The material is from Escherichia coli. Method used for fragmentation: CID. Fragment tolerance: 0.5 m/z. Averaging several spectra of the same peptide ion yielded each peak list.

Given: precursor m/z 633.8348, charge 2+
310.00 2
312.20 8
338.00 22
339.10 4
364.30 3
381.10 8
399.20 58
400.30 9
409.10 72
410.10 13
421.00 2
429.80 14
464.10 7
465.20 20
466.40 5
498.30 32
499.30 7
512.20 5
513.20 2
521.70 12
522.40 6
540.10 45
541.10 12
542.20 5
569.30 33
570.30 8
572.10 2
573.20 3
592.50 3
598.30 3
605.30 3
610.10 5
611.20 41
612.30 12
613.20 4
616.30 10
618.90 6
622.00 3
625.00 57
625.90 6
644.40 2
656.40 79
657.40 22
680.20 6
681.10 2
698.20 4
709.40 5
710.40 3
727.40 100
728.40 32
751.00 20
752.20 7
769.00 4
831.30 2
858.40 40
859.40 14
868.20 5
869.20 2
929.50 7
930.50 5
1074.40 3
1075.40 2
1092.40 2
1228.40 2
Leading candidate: Q[Gln->pyro-Glu]LLAMASAVSHR - 99%
Modified residues: cyclisation to pyroglutamate on Q1; Chemical formula: C54H91N17O16S; Calculated mass: 1265.6550 Da; Source protein: Nitrate/nitrite sensor protein NarX (narX, P0AFA2); Protein's organism: Escherichia coli; Order not shown by the fragments: Q1-L2
Fragment ions: [(312.20, "y2"), (338.00, "b3"), (364.30, "y7++"), (399.20, "y3"), (400.30, "y3 13C"), (409.10, "b4"), (410.10, "b4 13C"), (429.80, "y8++"), (465.20, "y9++"), (498.30, "y4"), (499.30, "y4 13C"), (512.20, "a5"), (521.70, "y10++"), (540.10, "b5"), (541.10, "b5 13C"), (569.30, "y5"), (570.30, "y5 13C"), (611.20, "b6"), (612.30, "b6 13C"), (625.00, "precursor-H2O++"), (656.40, "y6"), (657.40, "y6 13C"), (680.20, "b7-H2O"), (681.10, "b7-H2O 13C"), (698.20, "b7"), (709.40, "y7-H2O"), (727.40, "y7"), (728.40, "y7 13C"), (858.40, "y8"), (859.40, "y8 13C"), (929.50, "y9"), (930.50, "y9 13C"), (1074.40, "b11-H2O"), (1092.40, "b11")]